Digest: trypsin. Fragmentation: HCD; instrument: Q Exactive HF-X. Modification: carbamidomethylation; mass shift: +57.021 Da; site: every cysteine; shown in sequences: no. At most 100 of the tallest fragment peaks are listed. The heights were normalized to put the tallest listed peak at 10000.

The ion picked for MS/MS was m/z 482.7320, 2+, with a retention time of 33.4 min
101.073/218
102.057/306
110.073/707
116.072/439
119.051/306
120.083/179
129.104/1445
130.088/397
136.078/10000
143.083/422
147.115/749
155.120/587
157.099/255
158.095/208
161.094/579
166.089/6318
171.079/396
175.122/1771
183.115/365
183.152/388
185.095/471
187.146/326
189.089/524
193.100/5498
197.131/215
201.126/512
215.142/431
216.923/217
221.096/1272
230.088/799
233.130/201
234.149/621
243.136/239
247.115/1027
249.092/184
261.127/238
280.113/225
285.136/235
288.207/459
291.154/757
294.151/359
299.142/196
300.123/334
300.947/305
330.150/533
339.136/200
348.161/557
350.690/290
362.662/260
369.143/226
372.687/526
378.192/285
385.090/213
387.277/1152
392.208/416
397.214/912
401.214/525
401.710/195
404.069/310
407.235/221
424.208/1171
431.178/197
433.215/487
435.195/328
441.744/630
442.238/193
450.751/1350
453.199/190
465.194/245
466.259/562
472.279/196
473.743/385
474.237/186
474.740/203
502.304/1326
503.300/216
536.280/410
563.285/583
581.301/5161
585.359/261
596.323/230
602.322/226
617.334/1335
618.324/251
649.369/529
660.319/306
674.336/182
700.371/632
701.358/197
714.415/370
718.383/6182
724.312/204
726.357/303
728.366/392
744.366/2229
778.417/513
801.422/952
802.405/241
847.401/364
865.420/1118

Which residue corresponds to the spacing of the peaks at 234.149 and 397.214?
Taking the difference yields 163.065, in agreement with tyrosine (Y), residue mass 163.063.

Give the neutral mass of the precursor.
From (m/z − 1.00728) × 2 we get 963.449 Da.

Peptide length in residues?
The peptide is 8 residues long.

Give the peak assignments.
147.12 [y1], 234.15 [y2], 397.21 [y3], 581.30 [y5], 291.15 [y5(2+)], 744.37 [y6], 372.69 [y6(2+)], 221.10 [b2], 129.10 [y1-H2O], 130.09 [y1-NH3], 563.29 [y5-H2O], 726.36 [y6-H2O], 193.10 [a2], 435.20 [internal-PSYS], 136.08 [imm Y]

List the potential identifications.
GYYPSYSK 98%
Looks chimeric with: VM(ox)TDDVIR (2+, m/z 482.75): 175.12 [y1], 247.12 [b2], 288.21 [y2], 348.16 [b3], 387.28 [y3], 502.30 [y4], 617.33 [y5], 718.38 [y6], 865.42 [y7]